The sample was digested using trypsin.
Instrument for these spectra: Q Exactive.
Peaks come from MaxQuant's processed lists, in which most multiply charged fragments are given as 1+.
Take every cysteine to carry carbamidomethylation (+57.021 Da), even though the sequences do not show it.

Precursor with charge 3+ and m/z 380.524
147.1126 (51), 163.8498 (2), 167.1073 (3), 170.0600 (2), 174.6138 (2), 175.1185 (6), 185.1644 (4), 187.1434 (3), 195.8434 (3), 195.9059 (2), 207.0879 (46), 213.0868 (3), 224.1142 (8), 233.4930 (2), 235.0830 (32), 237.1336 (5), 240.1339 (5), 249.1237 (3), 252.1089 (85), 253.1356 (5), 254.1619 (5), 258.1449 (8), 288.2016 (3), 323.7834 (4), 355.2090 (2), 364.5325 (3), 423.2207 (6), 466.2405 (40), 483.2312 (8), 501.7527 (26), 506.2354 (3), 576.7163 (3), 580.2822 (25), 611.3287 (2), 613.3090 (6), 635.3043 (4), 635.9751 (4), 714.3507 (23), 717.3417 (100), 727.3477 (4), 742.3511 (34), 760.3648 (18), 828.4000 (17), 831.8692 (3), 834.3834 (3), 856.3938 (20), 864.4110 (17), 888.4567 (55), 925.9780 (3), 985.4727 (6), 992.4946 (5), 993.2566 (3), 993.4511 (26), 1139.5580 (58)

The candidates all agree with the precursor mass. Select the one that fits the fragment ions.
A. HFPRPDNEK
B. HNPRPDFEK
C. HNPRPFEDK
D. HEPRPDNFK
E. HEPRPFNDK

Result: B, HNPRPDFEK.

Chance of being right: 99%
Peak assignments:
y1: 147.1126
PD internal: 213.0868
a2: 224.1142
b2-NH3: 235.0830
b2: 252.1089
b4++: 253.1356
PR internal: 254.1619
y2-H2O: 258.1449
y3: 423.2207
PRPD internal: 466.2405
y8++: 501.7527
PRPDF internal: 613.3090
y5: 635.3043
b6: 717.3417
PRPDFE internal: 742.3511
b7: 864.4110
y7: 888.4567
y8-NH3: 985.4727
b8: 993.4511
precursor: 1139.5580